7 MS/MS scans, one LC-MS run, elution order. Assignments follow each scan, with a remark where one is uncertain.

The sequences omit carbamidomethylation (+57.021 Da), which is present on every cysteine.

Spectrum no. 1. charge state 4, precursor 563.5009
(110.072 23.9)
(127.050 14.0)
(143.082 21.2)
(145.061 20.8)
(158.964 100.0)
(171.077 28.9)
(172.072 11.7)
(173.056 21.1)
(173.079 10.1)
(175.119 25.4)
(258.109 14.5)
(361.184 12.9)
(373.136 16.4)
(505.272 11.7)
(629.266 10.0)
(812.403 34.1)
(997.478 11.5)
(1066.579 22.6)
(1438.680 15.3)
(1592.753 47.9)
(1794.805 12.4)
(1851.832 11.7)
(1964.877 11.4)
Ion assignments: no ion series assigned
Plausible peptides: unidentified

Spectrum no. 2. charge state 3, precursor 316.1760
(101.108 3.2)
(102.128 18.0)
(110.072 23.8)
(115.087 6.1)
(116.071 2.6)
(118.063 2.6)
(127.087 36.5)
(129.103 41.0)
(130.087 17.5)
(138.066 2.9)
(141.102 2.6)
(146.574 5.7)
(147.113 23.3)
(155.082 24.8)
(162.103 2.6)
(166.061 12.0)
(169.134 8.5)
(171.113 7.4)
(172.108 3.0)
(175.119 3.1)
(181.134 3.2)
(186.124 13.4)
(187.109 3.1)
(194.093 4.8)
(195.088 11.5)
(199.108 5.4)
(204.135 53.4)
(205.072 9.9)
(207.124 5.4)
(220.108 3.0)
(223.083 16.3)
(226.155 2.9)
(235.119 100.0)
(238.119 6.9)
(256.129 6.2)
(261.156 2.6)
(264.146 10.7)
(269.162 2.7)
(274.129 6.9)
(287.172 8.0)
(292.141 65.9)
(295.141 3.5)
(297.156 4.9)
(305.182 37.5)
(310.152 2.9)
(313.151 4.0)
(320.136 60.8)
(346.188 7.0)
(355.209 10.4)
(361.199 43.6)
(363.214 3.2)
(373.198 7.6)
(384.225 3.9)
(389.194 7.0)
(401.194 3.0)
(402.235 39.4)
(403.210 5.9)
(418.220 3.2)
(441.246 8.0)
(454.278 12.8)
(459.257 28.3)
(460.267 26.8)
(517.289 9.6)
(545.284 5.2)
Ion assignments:
101.108  imm. K
110.072  imm. H
118.063  b2 2+
127.087  internal-GP-CO
129.103  y1-H2O
130.087  y1-NH3
146.574  b3 2+
147.113  y1
155.082  internal-GP
171.113  internal-PT-CO
186.124  y2-H2O
187.109  y2-NH3
195.088  internal-HG
199.108  internal-PT
204.135  y2
207.124  a2
235.119  b2
238.119  internal-GPT-H2O
256.129  internal-GPT
264.146  a3
274.129  b3-H2O
287.172  y3-H2O
292.141  b3
305.182  y3
313.151  internal-GPTG
361.199  a4
384.225  y4-H2O
389.194  b4
402.235  y4
441.246  y5-H2O
459.257  y5
517.289  a6
545.284  b6
Plausible peptides:
* PHGPVGPTGK - 99%
Chemical formula: C42H67N13O12; Mass error: +3.1 ppm; Intensity explained: 72%; Cleavages seen: 8 of 9; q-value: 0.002; Order not shown by the fragments: P1-H2

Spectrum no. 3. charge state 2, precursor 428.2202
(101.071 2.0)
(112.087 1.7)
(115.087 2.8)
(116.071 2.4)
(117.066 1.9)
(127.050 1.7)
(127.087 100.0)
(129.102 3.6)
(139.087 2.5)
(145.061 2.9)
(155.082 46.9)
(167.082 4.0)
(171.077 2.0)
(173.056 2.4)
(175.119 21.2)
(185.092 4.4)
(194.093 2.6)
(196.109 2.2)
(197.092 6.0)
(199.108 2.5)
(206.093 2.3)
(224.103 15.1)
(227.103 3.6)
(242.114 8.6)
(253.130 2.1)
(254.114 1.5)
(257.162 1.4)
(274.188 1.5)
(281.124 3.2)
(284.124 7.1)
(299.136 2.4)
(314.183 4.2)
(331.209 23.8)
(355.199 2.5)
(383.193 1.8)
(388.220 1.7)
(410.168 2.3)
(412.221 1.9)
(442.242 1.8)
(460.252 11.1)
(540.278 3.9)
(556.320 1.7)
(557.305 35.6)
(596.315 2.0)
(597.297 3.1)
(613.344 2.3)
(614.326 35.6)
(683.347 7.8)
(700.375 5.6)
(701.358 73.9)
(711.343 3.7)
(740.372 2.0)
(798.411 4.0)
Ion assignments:
112.087  imm. R-NH3
117.066  internal-SG-CO
127.050  internal-SG-H2O
127.087  a2
145.061  internal-SG
155.082  b2
167.082  internal-PS-H2O
175.119  y1
185.092  internal-PS
199.108  internal-PQ(+0.98)-CO
224.103  b3-H2O
227.103  internal-PQ(+0.98)
242.114  b3
257.162  y2-NH3
274.188  y2
281.124  b4-H2O
284.124  internal-GPQ(+0.98)
299.136  b4
314.183  y3-NH3
331.209  y3
383.193  internal-PQ(+0.98)GV
442.242  y4-H2O
460.252  y4
540.278  y5-NH3
557.305  y5
597.297  y6-NH3
614.326  y6
683.347  y7-H2O
701.358  y7
798.411  y8
Plausible peptides:
* GPSGPQ(+0.98)GVR - 99%
Chemical formula: C35H58N12O13; Mass error: +1.4 ppm; Intensity explained: 88%; Cleavages seen: 8 of 8; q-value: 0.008; Order not shown by the fragments: none

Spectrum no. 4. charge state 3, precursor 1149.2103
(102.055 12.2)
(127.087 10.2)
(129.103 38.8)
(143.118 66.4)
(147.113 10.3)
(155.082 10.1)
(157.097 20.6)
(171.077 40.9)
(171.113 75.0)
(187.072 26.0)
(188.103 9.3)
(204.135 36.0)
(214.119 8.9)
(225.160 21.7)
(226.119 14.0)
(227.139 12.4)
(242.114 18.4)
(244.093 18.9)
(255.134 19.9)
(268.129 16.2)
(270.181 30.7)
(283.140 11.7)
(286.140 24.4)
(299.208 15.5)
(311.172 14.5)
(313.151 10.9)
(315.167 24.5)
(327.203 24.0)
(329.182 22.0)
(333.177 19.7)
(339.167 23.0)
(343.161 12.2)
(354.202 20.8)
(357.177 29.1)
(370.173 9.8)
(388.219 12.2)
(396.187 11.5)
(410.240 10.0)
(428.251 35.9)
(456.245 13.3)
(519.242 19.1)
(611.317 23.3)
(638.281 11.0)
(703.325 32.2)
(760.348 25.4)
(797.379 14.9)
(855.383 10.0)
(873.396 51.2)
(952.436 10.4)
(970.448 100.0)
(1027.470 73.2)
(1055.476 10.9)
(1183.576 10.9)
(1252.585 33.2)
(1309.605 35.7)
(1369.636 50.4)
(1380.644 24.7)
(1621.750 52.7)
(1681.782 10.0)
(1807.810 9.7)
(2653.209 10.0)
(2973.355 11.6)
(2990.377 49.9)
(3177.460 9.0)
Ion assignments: no ion series assigned
Plausible peptides: unassigned

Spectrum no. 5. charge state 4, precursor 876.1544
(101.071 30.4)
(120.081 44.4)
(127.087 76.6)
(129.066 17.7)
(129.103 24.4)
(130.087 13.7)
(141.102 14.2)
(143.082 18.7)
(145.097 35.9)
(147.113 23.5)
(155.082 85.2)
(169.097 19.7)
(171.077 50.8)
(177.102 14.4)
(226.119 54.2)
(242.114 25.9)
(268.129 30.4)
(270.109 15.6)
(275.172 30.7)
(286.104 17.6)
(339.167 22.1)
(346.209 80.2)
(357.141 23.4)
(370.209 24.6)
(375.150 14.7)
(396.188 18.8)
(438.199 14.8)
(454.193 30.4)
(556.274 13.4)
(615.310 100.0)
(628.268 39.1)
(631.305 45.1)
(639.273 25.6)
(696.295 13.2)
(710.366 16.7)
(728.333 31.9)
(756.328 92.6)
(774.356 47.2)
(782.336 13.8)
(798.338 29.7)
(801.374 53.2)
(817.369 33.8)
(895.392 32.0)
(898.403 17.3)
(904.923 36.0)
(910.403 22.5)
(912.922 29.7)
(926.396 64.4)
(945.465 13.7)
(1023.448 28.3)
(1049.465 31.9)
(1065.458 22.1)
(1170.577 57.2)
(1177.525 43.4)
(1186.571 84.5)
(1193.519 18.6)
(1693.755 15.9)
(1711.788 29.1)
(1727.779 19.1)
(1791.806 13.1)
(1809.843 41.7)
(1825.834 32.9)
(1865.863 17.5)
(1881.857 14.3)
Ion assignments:
101.071  a2
120.081  imm. F
129.066  b2
129.103  y1-H2O
130.087  y1-NH3
147.113  y1
226.119  internal-GPA
242.114  b3
268.129  internal-P(+15.99)GP
275.172  y3
286.104  internal-P(+15.99)GD
339.167  internal-P(+15.99)GPA
346.209  y4
357.141  internal-AP(+15.99)GD
370.209  internal-P(+15.99)GAK
396.188  internal-P(+15.99)GPAG
438.199  internal-P(+15.99)GPP(+15.99)G
556.274  internal-P(+15.99)GAKGE
628.268  internal-P(+15.99)GDRGE
631.305  y7
728.333  a8
756.328  b8
817.369  y9
898.403  a10
904.923  y20 2+
926.396  b10
945.465  y10
1023.448  b11
1186.571  y13
1193.519  b13
1693.755  b19
1711.788  y19
1791.806  y20-NH3
1865.863  y21
Plausible peptides:
* GAP(+15.99)GDRGEP(+15.99)GPP(+15.99)GPAGFAGPPGADGQP(+15.99)GAKGEP(+15.99)GDAGAK - 15%
* GAP(+15.99)GDRGEP(+15.99)GPP(+15.99)GPAGFAGPP(+15.99)GADGQPGAKGEP(+15.99)GDAGAK - 10%
Positional isomers that this scan does not fully resolve.

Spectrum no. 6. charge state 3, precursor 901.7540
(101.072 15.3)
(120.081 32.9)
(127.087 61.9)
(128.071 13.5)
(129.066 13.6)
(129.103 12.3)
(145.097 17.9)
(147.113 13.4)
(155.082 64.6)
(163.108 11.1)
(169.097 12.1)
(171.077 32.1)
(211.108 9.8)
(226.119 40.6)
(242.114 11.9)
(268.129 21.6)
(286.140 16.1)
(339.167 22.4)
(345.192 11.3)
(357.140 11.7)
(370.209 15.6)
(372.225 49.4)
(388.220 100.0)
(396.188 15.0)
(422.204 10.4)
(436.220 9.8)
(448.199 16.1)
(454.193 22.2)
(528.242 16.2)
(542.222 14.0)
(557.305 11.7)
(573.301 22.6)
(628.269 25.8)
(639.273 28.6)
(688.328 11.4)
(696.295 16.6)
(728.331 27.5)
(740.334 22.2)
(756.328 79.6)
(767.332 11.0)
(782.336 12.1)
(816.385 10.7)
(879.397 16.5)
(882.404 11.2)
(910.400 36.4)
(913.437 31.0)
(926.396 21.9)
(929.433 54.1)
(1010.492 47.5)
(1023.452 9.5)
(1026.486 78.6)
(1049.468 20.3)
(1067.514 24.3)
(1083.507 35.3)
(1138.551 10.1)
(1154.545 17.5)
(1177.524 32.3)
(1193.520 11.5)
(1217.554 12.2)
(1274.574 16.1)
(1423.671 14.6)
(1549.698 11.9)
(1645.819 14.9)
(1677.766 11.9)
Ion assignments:
101.072  a2
120.081  imm. F
127.087  internal-GP-CO
129.066  b2
129.103  y1-H2O
147.113  y1
155.082  internal-GP
169.097  internal-PA
171.077  internal-P(+15.99)G
211.108  internal-PP(+15.99)
226.119  internal-GPA
242.114  b3
268.129  internal-P(+15.99)GP
339.167  internal-AGPP(+15.99)
357.140  internal-AP(+15.99)GD
370.209  y4-H2O
388.220  y4
422.204  internal-P(+15.99)GPPG
454.193  internal-PP(+15.99)GAD
542.222  internal-P(+15.99)GADGQ
573.301  y6
628.269  internal-P(+15.99)GDRGE
688.328  y7
728.331  a8
756.328  b8
816.385  y9
879.397  b20-NH3 2+
926.396  b10
929.433  y10
1023.452  b11
1026.486  y11
1083.507  y12
1154.545  y13
1177.524  b13
1274.574  b14
1549.698  b17
1677.766  b19
Plausible peptides:
* GAP(+15.99)GDRGEP(+15.99)GPPGPAGFAGPP(+15.99)GADGQP(+15.99)GAK - 50%
* GAP(+15.99)GDRGEPGPP(+15.99)GPAGFAGPP(+15.99)GADGQP(+15.99)GAK - 10%
* GAP(+15.99)GDRGEPGP(+15.99)PGPAGFAGPP(+15.99)GADGQP(+15.99)GAK - 10%
Positional isomers that this scan does not fully resolve.

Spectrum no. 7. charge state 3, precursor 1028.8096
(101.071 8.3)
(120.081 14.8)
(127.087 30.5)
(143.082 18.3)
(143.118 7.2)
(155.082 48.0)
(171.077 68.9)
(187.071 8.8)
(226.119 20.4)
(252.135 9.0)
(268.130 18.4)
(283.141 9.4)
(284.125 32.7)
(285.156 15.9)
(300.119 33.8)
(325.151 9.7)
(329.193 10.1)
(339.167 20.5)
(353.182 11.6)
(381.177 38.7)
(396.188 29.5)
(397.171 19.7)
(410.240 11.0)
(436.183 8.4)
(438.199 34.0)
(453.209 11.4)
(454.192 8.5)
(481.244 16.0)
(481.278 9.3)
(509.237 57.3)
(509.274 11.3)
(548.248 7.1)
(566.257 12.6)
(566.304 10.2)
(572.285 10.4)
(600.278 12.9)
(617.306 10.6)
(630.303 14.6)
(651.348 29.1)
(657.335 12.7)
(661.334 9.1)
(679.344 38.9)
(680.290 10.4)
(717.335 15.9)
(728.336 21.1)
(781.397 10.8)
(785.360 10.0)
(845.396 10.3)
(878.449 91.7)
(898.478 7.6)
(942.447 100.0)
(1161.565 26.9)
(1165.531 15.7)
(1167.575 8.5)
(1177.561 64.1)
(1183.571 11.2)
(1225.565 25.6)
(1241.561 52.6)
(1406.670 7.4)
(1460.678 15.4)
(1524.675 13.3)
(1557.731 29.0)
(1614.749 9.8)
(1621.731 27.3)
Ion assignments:
101.071  imm. Q
120.081  imm. F
143.118  a2
226.119  internal-PGA
252.135  internal-GPP
268.130  internal-P(+15.99)GP
283.141  internal-GPQ
284.125  internal-PGE
300.119  internal-GEP(+15.99)
325.151  internal-GPP(+15.99)G
329.193  y3
339.167  internal-PP(+15.99)GA
381.177  internal-P(+15.99)GPP(+15.99)
396.188  internal-P(+15.99)GPQ
397.171  internal-PGEP(+15.99)
438.199  internal-P(+15.99)GPP(+15.99)G
453.209  internal-P(+15.99)GPQG
454.192  internal-PGEP(+15.99)G
509.237  internal-P(+15.99)GPP(+15.99)GA
566.304  y6-CH4SO
600.278  internal-P(+15.99)GPQGF
630.303  y6
651.348  a8
661.334  b8-H2O
679.344  b8
717.335  y7
781.397  y9-CH4SO
845.396  y9
878.449  y10-CH4SO
942.447  y10
1177.561  y13-CH4SO
1241.561  y13
1406.670  b15
1460.678  y16-CH4SO
1524.675  y16
1557.731  y17-CH4SO
1614.749  y18-CH4SO
1621.731  y17
Plausible peptides:
* GLP(+15.99)GPP(+15.99)GAP(+15.99)GPQGFQGPPGEP(+15.99)GEPGASGPM(+15.99)GPR - 20%
* GLP(+15.99)GPP(+15.99)GAP(+15.99)GPQGFQGPPGEP(+15.99)GEPGASGP(+15.99)MGPR - 10%
Positional isomers that this scan does not fully resolve.

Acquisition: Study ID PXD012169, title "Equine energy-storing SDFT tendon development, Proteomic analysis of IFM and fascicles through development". The sample was obtained from Equus caballus. The study asks when and where functional adaptation happens in the energy-storing equine superficial digital flexor tendon during late development. Fascicles and interfascicular matrix were laser-captured from tendons of horses grouped by age, from foetus through non-weight-bearing newborns to 1–2 years, and analysed by label-free proteomics. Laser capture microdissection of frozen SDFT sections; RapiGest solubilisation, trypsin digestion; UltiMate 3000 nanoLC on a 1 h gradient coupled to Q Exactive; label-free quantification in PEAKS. Recorded for this sample: material: superficial digital flexor tendon fascicles. The peptides result from digestion with trypsin. The experiment used Q Exactive as its mass spectrometer.